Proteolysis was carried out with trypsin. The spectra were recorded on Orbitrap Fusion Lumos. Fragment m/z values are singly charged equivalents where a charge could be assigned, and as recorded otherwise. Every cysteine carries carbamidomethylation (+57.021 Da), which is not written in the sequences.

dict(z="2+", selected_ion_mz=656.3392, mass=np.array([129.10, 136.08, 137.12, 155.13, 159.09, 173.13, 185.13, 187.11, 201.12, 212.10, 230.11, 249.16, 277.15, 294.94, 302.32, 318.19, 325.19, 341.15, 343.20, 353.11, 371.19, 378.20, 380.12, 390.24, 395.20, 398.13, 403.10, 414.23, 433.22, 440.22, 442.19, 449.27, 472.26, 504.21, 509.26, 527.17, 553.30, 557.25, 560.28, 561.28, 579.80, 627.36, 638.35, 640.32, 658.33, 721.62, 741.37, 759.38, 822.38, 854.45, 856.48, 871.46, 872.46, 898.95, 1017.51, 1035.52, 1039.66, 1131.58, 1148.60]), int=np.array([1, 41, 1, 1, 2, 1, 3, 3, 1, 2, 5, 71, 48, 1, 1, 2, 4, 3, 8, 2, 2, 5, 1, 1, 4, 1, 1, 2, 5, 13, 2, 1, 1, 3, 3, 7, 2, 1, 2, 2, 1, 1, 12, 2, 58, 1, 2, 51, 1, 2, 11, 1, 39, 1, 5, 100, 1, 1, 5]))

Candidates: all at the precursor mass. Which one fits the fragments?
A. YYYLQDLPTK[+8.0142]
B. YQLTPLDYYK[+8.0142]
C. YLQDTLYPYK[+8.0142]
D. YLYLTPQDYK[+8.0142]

D, peptide YLYLTPQDYK[+8.0142].

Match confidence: very strong, 99%
Peaks accounted for:
- Y immonium, 136.08
- y1-H2O, 137.12
- y1, 155.13
- a2, 249.16
- b2, 277.15
- y2, 318.19
- internal-PQD, 341.15
- y6-H2O++, 371.19
- internal-YLT, 378.20
- internal-LYL, 390.24
- y3, 433.22
- b3, 440.22
- internal-TPQD, 442.19
- internal-PQDY, 504.21
- y8-H2O++, 509.26
- b4, 553.30
- y4, 561.28
- y5-H2O, 640.32
- y5, 658.33
- y6-H2O, 741.37
- y6, 759.38
- y7-H2O, 854.45
- y7, 872.46
- y8-H2O, 1017.51
- y8, 1035.52
- y9-NH3, 1131.58
- y9, 1148.60